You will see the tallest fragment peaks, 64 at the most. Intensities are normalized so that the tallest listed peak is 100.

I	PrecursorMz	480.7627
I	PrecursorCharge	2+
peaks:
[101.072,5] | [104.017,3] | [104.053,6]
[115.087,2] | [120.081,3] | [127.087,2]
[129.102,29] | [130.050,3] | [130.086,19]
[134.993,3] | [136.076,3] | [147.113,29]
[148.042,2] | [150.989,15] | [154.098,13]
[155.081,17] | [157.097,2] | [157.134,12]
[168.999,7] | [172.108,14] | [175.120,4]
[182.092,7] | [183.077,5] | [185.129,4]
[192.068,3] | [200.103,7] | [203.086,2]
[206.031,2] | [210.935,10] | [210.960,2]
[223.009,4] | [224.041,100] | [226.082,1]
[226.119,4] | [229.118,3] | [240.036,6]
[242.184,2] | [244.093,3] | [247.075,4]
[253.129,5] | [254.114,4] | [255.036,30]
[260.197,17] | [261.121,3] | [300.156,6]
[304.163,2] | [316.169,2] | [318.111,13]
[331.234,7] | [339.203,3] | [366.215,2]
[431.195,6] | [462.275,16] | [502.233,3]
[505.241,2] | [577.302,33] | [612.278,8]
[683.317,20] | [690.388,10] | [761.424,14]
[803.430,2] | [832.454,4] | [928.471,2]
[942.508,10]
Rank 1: QAALDMALK (secure)
Modified residues: none
Chemical formula: C41H73N11O13S
Theoretical neutral mass: 959.5110 Da
Share of listed intensity explained: 50%
Bond coverage: 8 of 8
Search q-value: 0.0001
Residues whose order the peaks leave open: none
Annotated peaks:
577.302  y5
147.113  y1
129.102  y1-H2O
683.317  b7-H2O
130.086  y1-NH3
260.197  y2
462.275  y4
172.108  a2
761.424  y7
318.111  int. DMA
690.388  y6
612.278  b6-H2O
331.234  y3
182.092  b2-H2O
200.103  b2
300.156  int. ALD
431.195  int. ALDM
104.053  imm(M)
101.072  a1
183.077  b2-NH3
253.129  b3-H2O
254.114  b3-NH3
832.454  y8
366.215  b4-H2O
316.169  int. MAL
242.184  y2-H2O

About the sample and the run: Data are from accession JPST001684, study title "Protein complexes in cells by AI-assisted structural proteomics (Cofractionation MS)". The sample under study is from Bacillus subtilis subsp. subtilis str. 168. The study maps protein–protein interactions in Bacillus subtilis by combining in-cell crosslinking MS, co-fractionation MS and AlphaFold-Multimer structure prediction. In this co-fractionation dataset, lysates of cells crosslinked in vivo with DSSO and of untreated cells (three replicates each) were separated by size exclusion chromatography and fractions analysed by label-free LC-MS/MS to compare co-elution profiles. Conditions of this sample: strain: 168. Peptides were generated by digestion with trypsin. The mass spectrometer was Q Exactive.